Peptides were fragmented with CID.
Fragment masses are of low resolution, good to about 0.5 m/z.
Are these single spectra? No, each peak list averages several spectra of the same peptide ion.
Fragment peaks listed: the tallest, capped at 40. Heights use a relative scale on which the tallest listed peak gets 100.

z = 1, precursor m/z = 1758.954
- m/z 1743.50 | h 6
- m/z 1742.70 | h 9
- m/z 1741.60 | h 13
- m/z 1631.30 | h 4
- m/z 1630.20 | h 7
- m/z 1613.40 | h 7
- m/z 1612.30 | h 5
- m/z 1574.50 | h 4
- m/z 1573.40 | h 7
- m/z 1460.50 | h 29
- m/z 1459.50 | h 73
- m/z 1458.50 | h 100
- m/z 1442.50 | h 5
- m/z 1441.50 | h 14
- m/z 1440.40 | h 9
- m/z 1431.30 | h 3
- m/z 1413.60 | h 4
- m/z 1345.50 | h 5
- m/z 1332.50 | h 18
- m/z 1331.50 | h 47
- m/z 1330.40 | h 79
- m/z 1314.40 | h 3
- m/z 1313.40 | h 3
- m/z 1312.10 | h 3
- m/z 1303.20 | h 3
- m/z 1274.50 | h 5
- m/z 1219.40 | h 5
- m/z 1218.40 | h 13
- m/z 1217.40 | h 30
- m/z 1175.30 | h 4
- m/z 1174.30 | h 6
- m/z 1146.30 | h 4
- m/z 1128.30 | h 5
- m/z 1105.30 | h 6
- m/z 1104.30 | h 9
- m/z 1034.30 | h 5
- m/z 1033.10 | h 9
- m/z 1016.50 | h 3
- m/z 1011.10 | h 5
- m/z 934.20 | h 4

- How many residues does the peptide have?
  The peptide has 16 residues.

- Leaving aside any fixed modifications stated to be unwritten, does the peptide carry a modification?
  Modifications to report: none.

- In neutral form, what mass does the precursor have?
  Mass (neutral) 1757.947 Da, computed as (m/z − 1.00728) × 1.

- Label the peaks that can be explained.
  b9 = 1033.10 | b10 = 1104.30 | b10+i = 1105.30 | b11 = 1217.40 | b11+i = 1218.40 | b12 = 1330.40 | b12+i = 1331.50 | b13-H2O = 1440.40 | b13 = 1458.50 | b13+i = 1459.50 | p-NH3 = 1741.60

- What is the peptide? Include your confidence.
  GKGNVEYWVALIQPGK (99%)

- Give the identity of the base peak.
  The signal at m/z 1458.50 is annotated b13: the first 13 residues (GKGNVEYWVALIQ), charge 1+.

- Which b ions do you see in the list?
  b9, b10, b11, b12 and b13.

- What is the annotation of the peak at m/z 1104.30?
  m/z 1104.30 represents b10, namely the first 10 residues (GKGNVEYWVA), charge 1+.